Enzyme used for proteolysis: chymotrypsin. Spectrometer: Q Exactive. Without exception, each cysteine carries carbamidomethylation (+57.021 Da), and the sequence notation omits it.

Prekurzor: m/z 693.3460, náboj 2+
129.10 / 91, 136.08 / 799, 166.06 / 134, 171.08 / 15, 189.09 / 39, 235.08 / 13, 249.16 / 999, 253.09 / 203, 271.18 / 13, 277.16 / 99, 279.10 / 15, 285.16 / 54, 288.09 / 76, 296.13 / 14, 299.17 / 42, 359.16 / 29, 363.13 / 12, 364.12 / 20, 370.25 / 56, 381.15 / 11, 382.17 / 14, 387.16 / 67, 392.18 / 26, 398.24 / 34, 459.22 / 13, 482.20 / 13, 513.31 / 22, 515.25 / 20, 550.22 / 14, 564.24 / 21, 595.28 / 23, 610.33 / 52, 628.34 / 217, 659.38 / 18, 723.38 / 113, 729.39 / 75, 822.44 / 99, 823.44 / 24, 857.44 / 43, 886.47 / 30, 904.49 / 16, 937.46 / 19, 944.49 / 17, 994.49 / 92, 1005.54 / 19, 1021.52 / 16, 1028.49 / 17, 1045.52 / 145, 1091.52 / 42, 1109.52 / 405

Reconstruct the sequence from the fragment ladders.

The precursor at m/z 693.3460, charge 2+, has a neutral mass of 1384.677 Da.

y series, read from the C-terminus, beginning at water plus a proton (19.018):
y1 166.06: +147.04 = M(+15.99)
y2 253.09: +87.03 = S
y3 381.15: +128.06 = Q
y4 482.20: +101.05 = T
y5 595.28: +113.08 = L/I
y6 723.38: +128.10 = K
y7 822.44: +99.06 = V
y8 937.46: +115.02 = D
y9 994.49: +57.03 = G
y10 1109.52: +115.03 = D
Subtract the last y ion from the whole peptide (MH+): 276.16 = possibly L/I + Y (order not shown)

Take a proton (1.007) as the start and read the b series from the N-terminus:
b2 277.16: +276.15 = possibly L/I + Y (order not shown)
b3 392.18: +115.02 = D
b5 564.24: +172.06 = possibly D + G (order not shown)
b 904.49: +340.25 = residues not identified by this step
b 1005.54: +101.05 = T
Taking water and the last b ion from MH+ leaves 362.13 = residues not identified by this step

Result: <276.15>DGDVKLTQSM(+15.99), incomplete where a mass is shown. L stands for leucine or isoleucine, which have the same mass.

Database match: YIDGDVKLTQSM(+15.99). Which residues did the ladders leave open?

276.15: YI, 276.147 by calculation
Calculated mass 1384.654 Da; observed 1384.677 Da.

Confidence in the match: high
Fragment matches: 166.06 is y(1), 253.09 is y(2), 381.15 is y(3), 482.20 is y(4), 595.28 is y(5), 723.38 is y(6), 822.44 is y(7), 937.46 is y(8), 994.49 is y(9), 1109.52 is y(10), 277.16 is b(2), 392.18 is b(3), 564.24 is b(5), 904.49 is b(8), 1005.54 is b(9), 189.09 is y(2)-64, 235.08 is y(2)-18, 363.13 is y(3)-18, 364.12 is y(3)-17, 659.38 is y(6)-64, 1091.52 is y(10)-18, 886.47 is b(8)-18, 249.16 is a(2), 288.09 is int(DGD), 387.16 is int(DGDV), 136.08 is Imm-Y